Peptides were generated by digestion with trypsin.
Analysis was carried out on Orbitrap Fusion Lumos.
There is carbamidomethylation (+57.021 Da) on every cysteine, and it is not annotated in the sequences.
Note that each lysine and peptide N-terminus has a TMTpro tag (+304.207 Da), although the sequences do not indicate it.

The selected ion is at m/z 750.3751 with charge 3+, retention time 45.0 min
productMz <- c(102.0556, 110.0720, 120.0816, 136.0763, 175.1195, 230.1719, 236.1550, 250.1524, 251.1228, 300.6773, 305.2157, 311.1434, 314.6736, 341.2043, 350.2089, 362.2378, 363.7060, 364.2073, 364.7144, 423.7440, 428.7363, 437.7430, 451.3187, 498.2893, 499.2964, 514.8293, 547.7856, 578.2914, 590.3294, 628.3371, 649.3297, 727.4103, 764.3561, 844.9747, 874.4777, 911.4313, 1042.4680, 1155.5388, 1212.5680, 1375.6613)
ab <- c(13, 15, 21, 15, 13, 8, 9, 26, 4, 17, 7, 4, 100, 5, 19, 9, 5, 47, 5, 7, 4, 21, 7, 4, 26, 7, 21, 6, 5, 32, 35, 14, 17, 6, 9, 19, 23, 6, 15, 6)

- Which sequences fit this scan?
  GHEVFYGIMFDAGSTGTR
Probability correct: 99%

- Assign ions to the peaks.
  102.06 imm E; 110.07 imm H; 120.08 imm F; 136.08 imm Y; 175.12 y1; 250.15 b2^2; 305.22 intact tag; 314.67 b3^2; 362.24 b1; 364.21 b4^2; 428.74 b5-H2O^2; 437.74 b5^2; 499.30 b2; 547.79 b7^2; 578.29 y6; 628.34 b3; 649.33 y7; 727.41 b4; 764.36 y8; 874.48 b5; 911.43 y9; 1042.47 y10; 1212.57 y12

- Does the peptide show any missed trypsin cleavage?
  No site was missed.